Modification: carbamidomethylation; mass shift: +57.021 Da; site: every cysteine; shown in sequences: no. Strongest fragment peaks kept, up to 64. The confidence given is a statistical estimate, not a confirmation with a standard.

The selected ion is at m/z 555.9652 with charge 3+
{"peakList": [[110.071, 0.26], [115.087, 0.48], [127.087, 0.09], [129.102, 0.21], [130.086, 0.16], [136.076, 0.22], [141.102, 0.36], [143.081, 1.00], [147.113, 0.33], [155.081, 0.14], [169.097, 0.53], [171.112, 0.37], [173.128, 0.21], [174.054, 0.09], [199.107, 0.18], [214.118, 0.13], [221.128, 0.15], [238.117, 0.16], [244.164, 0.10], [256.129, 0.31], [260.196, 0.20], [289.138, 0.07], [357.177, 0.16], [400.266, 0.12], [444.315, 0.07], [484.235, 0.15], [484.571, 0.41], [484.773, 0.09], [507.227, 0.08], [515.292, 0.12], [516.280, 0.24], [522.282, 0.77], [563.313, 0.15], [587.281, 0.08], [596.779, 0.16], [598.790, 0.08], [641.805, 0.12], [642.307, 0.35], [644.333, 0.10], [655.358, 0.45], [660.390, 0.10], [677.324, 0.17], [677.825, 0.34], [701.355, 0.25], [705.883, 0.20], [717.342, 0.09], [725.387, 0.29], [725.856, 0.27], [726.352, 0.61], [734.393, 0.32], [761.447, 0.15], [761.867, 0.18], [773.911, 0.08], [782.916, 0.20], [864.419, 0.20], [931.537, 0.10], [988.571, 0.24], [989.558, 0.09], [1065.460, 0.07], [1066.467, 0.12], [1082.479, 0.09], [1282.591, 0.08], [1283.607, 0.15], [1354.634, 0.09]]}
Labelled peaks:
147.113,y1
260.196,y2
444.315,y4
660.390,y6
761.447,y7
931.537,y9
988.571,y10
563.313,y11++
655.358,y13++
705.883,y14++
734.393,y15++
782.916,y16++
522.282,y16+++
199.107,b2
256.129,b3
357.177,b4
129.102,y1-H2O
130.086,y1-NH3
725.387,y15-H2O++
773.911,y16-H2O++
238.117,b3-H2O
171.112,a2
110.071,immonium H
Match: TPGTPSHGGLTSEALIK, probability 99%
Chemical formula: C72H120N20O25
Calculated mass: 1664.8733 Da
Intensity explained: 39%
Bond coverage: 12 of 16
Protein: GYF domain-containing protein (AXG93_1962s1710, A0A176WEG7)
Species: Marchantia polymorpha
Precursor neutral mass: 1664.874 Da

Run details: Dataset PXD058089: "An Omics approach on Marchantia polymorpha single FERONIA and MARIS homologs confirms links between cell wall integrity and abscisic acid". The analysed material came from Marchantia polymorpha. The enzyme used for digestion was trypsin. Instrument: Q Exactive Plus, HCD.